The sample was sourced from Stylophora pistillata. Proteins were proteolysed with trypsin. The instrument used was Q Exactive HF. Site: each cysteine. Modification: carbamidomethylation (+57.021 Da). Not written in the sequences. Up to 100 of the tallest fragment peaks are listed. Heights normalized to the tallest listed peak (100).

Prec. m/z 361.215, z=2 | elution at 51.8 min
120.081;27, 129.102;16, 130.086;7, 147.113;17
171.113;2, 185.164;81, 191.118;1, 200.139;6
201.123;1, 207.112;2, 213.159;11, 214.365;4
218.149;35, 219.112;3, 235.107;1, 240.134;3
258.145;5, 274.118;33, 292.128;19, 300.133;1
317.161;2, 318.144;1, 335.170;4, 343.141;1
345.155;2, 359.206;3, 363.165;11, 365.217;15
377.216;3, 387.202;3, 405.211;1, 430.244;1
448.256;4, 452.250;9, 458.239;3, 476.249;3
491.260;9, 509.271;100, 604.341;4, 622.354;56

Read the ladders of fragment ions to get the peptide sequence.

The precursor appears at m/z 361.215 with charge 2+; its neutral mass is 720.415 Da.

y series (read from the C-terminus; start 19.018, water plus a proton):
y1 147.113: +128.095 = K
y2 218.149: +71.036 = A
y3 365.217: +147.068 = F
y4 452.250: +87.033 = S
y5 509.271: +57.021 = G
y6 622.354: +113.083 = L/I
Between the last y ion and the whole peptide (MH+): 99.07 = V

So the match is VLGSFAK, and its mass works out to 720.417 Da. The masses do not tell L from I, so that choice is not read from the ladders.

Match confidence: 99%
Peak identities: 120.081 F immonium, 129.102 y1-H2O, 130.086 y1-NH3, 147.113 y1, 171.113 internal-LG, 185.164 a2, 191.118 internal-FA-CO, 200.139 y2-H2O, 201.123 y2-NH3, 207.112 internal-SF-CO, 213.159 b2, 218.149 y2, 219.112 internal-FA, 235.107 internal-SF, 240.134 internal-LGS-H2O, 258.145 internal-LGS, 274.118 internal-GSF-H2O, 292.128 internal-GSF, 363.165 internal-GSFA, 365.217 y3, 405.211 internal-LGSF, 452.250 y4, 491.260 y5-H2O, 509.271 y5, 604.341 y6-H2O, 622.354 y6